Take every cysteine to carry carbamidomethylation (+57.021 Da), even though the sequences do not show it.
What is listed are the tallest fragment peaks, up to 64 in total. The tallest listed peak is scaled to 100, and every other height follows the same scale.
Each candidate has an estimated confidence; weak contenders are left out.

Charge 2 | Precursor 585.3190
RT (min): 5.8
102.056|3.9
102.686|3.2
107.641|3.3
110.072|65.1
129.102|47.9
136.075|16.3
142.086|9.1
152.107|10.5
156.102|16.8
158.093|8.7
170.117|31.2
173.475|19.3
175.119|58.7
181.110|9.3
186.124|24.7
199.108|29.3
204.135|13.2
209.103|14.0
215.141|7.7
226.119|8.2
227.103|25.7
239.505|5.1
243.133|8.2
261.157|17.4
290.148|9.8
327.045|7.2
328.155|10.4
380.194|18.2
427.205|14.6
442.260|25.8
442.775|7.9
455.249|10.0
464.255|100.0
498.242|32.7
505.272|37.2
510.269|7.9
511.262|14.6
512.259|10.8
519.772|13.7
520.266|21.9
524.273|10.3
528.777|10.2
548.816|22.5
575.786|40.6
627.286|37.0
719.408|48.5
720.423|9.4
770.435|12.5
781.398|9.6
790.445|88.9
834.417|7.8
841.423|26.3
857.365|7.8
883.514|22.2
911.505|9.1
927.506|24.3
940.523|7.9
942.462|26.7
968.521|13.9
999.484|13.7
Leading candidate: LEHAK(hib)SAATR (prob. 0.90)
Mods: hydroxyisobutyrylation on K5; Backbone bonds with an ion: 6 of 9; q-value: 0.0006; Species: Mus musculus
Peak labels:
464.26,y8 2+
790.45,y7
110.07,imm H
175.12,y1
719.41,y6
505.27,y5
927.51,y8
520.27,y9-NH3 2+
380.19,b3
209.10,int HA
519.77,y9-H2O 2+
528.78,y9 2+
455.25,y8-H2O 2+
181.11,int HA-CO
158.09,y1-NH3
243.13,b2
510.27,int HAK(hib)S
215.14,a2
102.06,imm E

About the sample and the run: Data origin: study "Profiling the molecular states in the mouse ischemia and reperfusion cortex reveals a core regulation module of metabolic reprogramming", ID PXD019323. The sample is from Mus musculus. The digesting enzyme was trypsin. Fragmentation was carried out by HCD, with Q Exactive Plus as the instrument.